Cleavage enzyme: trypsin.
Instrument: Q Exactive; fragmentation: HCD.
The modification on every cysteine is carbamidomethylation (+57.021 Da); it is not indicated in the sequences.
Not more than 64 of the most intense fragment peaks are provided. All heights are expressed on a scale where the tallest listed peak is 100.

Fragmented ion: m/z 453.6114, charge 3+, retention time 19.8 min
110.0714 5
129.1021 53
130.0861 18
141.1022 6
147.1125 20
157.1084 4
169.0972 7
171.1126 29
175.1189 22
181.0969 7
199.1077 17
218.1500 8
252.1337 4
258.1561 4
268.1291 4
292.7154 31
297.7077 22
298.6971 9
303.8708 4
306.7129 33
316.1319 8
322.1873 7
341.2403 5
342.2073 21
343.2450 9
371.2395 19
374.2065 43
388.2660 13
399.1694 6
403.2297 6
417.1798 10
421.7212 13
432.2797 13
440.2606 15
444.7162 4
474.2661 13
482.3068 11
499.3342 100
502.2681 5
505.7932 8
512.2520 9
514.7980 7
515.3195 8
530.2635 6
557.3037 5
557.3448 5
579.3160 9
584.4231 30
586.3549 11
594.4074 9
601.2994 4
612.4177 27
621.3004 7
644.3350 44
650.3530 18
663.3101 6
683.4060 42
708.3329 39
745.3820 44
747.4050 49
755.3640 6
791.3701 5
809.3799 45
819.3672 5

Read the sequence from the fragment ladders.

Precursor at m/z 453.6114 and 3+, hence neutral mass 1357.812 Da.

y ions in order from the C-terminus, measured from water plus a proton (19.018):
y1 147.1125: +128.0947 = K
y2 218.1500: +71.0375 = A
y4 432.2797: +214.1297 = maybe L/I + T; order not shown
y5 579.3160: +147.0363 = M(+15.99)
y6 650.3530: +71.0370 = A
y7 747.4050: +97.0520 = P
The last y ion falls 611.41 short of MH+, which corresponds to an unassigned stretch

b ions, from the N-terminus, starting at a proton (1.007):
b2 258.1561: +257.1488 = maybe E + K, or R + T; order not shown
b3 371.2395: +113.0834 = L/I
b4 499.3342: +128.0947 = K
b5 612.4177: +113.0835 = L/I

Putting the steps together: <gap 257.1488>LKLPAM(ox)<gap 214.1297>AK. This is not a full sequence. Each L may be isoleucine.

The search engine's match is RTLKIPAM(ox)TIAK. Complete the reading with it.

257.1488: RT, 257.149 by calculation
214.1297: TI, 214.132 by calculation
Whole peptide: calculated 1357.812 Da, measured 1357.812.

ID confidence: high, 99%
Assignments:
  129.1021 y1-H2O
  130.0861 y1-NH3
  147.1125 y1
  218.1500 y2
  258.1561 b2
  297.7077 b5-H2O^2
  306.7129 b5^2
  316.1319 int(PAM(ox))
  342.2073 y7-CH4SO^2
  343.2450 a3
  371.2395 b3
  374.2065 y7^2
  417.1798 int(PAM(ox)T)
  432.2797 y4
  482.3068 b4-NH3
  499.3342 b4
  505.7932 b9-H2O^2
  514.7980 b9^2
  515.3195 y5-CH4SO
  530.2635 int(PAM(ox)TI)
  579.3160 y5
  584.4231 a5
  586.3549 y6-CH4SO
  594.4074 b5-H2O
  601.2994 int(PAM(ox)TIA)
  612.4177 b5
  650.3530 y6
  683.4060 y7-CH4SO
  747.4050 y7